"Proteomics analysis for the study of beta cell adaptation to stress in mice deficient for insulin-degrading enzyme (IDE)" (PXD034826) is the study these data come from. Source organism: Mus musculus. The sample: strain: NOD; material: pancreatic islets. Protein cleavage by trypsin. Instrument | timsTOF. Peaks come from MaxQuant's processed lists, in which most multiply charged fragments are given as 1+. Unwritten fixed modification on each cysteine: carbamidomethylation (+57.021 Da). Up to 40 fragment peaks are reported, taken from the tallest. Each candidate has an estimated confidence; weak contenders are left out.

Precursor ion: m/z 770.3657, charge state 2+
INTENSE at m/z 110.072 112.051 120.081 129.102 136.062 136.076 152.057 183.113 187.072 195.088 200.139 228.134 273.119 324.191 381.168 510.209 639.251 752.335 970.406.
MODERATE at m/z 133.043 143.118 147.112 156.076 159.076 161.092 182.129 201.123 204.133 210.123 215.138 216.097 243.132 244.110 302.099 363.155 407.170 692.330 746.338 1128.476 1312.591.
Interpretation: QVLASAPTDNNLCH [low]
Observed mass: 1538.717 Da
Labelled peaks: y8 970.406; a2 200.139; H immonium 110.072; b2 228.134; b3-NH3 324.191; y10 1128.476; C(cam) immonium 133.043; b2-H2O 210.123; y1 156.076; y12 1312.591